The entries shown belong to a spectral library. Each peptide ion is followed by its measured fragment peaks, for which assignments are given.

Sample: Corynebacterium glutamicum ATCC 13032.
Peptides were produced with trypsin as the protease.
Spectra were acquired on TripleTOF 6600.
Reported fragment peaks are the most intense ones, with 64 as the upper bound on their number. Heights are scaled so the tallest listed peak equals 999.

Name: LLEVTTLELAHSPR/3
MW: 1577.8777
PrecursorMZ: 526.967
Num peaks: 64
129.11 272
130.08 319
136.08 422
138.08 182
175.12 182 y1
183.14 194
187.14 359
198.10 182
199.18 500 a2
201.13 409
215.13 227
238.11 177
243.13 267
249.11 182
266.16 176
272.17 221 y2
284.17 176
288.10 194
316.19 182
330.16 176
339.17 176
358.81 198
359.20 153 y3
376.86 999
394.87 500
414.81 176
436.81 375
440.23 161
441.22 194
449.21 221
454.82 272
496.26 234 y4
503.84 148
520.28 177
568.31 193
598.37 131
680.39 272 y6
738.41 91
743.36 91
752.36 91
799.48 91
809.44 636 y7
817.41 229
822.38 79
853.50 131
865.48 131
869.41 79
881.49 79 b8-H2O
893.39 92
910.64 221
914.40 143
922.43 182
922.50 409 y8
924.50 136
944.54 176
977.68 91
1005.49 79
1015.49 157
1023.57 500 y9
1090.56 248
1107.54 131
1124.61 227 y10
1133.58 131
1223.67 131 y11
Chance of being right: 0.99

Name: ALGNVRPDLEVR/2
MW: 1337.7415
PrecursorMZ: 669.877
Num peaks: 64
115.07 84
142.10 93
157.14 407 a2
158.11 265
159.10 64
169.10 129
171.10 63
172.07 79 int(GN)
175.12 600 y1
185.13 302 b2
226.12 140
239.15 237
243.14 140
256.15 99
257.17 156 y2-NH3
271.14 79 int(GNV)
274.19 977 y2
311.18 188
326.17 140 int(PDL)
328.20 95 a4
345.82 77
352.17 79
356.20 124 b4
363.81 111
410.24 156
427.27 84
439.80 77
441.80 174
455.23 309
489.23 67
516.32 596 y4
566.32 95
594.33 142 b6-NH3
597.73 82
611.36 190 b6
614.36 79
639.33 282
711.37 124 y6-NH3
725.45 95
728.40 709 y6
751.46 352
805.45 126 b8-H2O
807.44 126
823.45 999 b8
842.49 65
851.45 65
867.48 156 y7-NH3
908.52 93
923.55 127
936.54 300 b9
966.55 95 y8-NH3
976.53 124
994.53 79
1020.55 77
1037.57 774 a10
1065.57 640 b10
1077.63 79
1094.56 142
1102.62 77
1119.59 95
1136.66 142
1137.60 332 y10-NH3
1182.65 95
1338.74 379
Chance of being right: 0.99